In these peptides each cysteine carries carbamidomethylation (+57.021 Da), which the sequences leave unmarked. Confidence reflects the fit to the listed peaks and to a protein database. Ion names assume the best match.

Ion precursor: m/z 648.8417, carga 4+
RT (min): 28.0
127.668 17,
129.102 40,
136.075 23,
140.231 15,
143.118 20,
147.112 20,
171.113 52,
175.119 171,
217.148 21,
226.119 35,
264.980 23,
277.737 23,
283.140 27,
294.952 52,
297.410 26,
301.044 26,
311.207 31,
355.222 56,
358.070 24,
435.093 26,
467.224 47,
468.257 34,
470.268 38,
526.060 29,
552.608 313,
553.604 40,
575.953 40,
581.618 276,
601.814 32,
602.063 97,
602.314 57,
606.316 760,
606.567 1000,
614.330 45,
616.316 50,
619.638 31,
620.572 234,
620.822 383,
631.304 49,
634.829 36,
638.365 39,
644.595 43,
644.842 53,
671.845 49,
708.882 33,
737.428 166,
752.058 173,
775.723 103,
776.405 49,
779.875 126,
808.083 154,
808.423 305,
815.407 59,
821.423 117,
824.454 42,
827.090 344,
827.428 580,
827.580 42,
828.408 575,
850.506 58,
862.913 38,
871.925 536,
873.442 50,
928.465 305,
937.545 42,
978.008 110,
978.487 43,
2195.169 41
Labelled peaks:
y1: 175.12
y7: 815.41
y10^2+: 614.33
y11^2+: 671.85
y13^2+: 779.88
y14^2+: 828.41
y14^3+: 552.61
y15^2+: 871.93
y15^3+: 581.62
y16^2+: 928.47
y17^2+: 978.01
y20^3+: 752.06
y21^3+: 775.72
y22^3+: 808.08
y22^4+: 606.32
y23^3+: 827.09
y23^4+: 620.57
b2: 171.11
b7: 638.37
b8: 737.43
b9: 850.51
b10: 937.55
y15-H2O^2+: 862.91
a2: 143.12
int. QP: 226.12
int. GPAG: 283.14
int. PAGNK: 468.26
y22^4+ isotope: 606.57
y23^4+ isotope: 620.82
y22^3+ isotope: 808.42
y23^3+ isotope: 827.43
Sequence: LGPAGNKVISPSEDRKQPSNNLDR (confidence 99%)
Mods: none
Molecular formula: C108H182N36O38
Monoisotopic mass: 2591.3416 Da
Precursor mass error: -1.5 ppm
Taxon: Homo sapiens
Order not shown by the fragments: G5-K7, S12-E13, R15-Q17, P18-D23

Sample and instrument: Sample source (organism): Homo sapiens. The digestion used trypsin. How were the ions fragmented? By HCD.